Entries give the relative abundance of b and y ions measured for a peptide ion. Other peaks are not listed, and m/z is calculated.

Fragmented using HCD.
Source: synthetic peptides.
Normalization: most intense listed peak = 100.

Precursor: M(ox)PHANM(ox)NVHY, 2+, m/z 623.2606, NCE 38
182.081	10	y_1
245.095	6	b_2
319.140	100	y_2
357.639	10	b_6++
382.154	9	b_3
501.217	26	y_8++
828.313	9	b_7
864.367	16	y_7
927.381	12	b_8
1001.426	10	y_8

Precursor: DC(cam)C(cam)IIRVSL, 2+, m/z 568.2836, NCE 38
132.102	25	y_1
219.134	27	y_2
276.065	55	b_2
318.202	2	y_3
409.686	9	b_6++
436.096	31	b_3
474.303	72	y_4
549.180	4	b_4
587.388	100	y_5
700.472	63	y_6
818.365	17	b_6
860.502	94	y_7
917.433	3	b_7
1004.465	2	b_8

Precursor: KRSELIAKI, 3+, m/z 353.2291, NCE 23
132.102	55	y_1
222.663	17	y_4++
251.143	9	b_4++
260.197	32	y_2
279.205	5	y_5++
307.685	25	b_5++
331.234	100	y_3
364.227	12	b_6++
399.745	12	b_7++
444.318	79	y_4
463.793	39	b_8++
465.293	30	y_8++
501.278	17	b_4
557.402	15	y_5
614.362	27	b_5
727.446	27	b_6
773.477	1	y_7
798.483	44	b_7

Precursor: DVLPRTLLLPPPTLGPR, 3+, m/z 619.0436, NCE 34
175.119	3	y_1
215.103	10	b_2
272.166	1	y_5++
272.172	1	y_2
320.692	13	y_6++
328.187	2	b_3
329.193	3	y_3
341.698	1	b_6++
369.219	74	y_7++
398.240	3	b_7++
417.745	100	y_8++
442.277	3	y_4
454.782	2	b_8++
474.287	1	y_9++
511.324	1	b_9++
543.325	3	y_5
559.850	1	b_10++
608.377	1	b_11++
640.378	31	y_6
682.388	2	b_6
737.430	39	y_7
764.472	7	y_14++
795.472	11	b_7
821.014	4	y_15++
834.483	48	y_8
908.556	30	b_8
947.567	1	y_9
1021.640	34	b_9
1118.693	1	b_10

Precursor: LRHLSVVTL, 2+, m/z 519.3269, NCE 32
132.102	17	y_1
233.150	67	y_2
260.671	4	b_4++
270.192	3	b_2
304.187	36	b_5++
332.218	3	y_3
353.722	30	b_6++
403.256	15	b_7++
407.251	6	b_3
453.780	9	b_8++
520.335	10	b_4
607.367	34	b_5
706.436	100	b_6
805.504	66	b_7
906.552	11	b_8